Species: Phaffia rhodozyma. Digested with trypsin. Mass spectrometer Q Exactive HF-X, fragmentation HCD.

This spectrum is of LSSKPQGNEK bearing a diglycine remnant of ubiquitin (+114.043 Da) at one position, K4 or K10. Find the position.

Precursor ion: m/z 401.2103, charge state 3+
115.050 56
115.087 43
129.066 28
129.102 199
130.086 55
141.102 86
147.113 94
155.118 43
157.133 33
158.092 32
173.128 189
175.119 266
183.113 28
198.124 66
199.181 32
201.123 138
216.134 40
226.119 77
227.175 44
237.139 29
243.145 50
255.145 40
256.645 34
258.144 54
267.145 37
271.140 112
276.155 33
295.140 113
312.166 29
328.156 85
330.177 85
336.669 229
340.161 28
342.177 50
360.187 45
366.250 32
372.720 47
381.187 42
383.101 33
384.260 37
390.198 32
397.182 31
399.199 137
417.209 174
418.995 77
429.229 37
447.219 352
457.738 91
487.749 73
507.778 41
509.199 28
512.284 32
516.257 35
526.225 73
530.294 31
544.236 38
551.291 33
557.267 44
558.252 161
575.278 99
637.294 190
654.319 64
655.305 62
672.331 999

Evidence: y6++ at 336.669, y4+ at 447.219 and y6+ at 672.331. Fits K4. Does not fit K10. So it is K4: LSSK[GG]PQGNEK.

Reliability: near certain, 99%
Annotated peaks:
147.11 y1+
276.16 y2+
390.20 y3+
447.22 y4+
575.28 y5+
672.33 y6+
336.67 y6++
457.74 y7++
201.12 b2+
530.29 b4+
129.10 y1-H2O+
130.09 y1-NH3+
258.14 y2-H2O+
557.27 y5-H2O+
558.25 y5-NH3+
654.32 y6-H2O+
655.31 y6-NH3+
328.16 y6-NH3++
183.11 b2-H2O+
512.28 b4-H2O+
256.65 b4-H2O++
173.13 a2+
198.12 internal PQ-CO
226.12 internal PQ
312.17 internal SK[GG]-H2O
330.18 internal SK[GG]
397.18 internal PQGN
399.20 internal SSK[GG]-H2O
417.21 internal SSK[GG]
526.23 internal PQGNE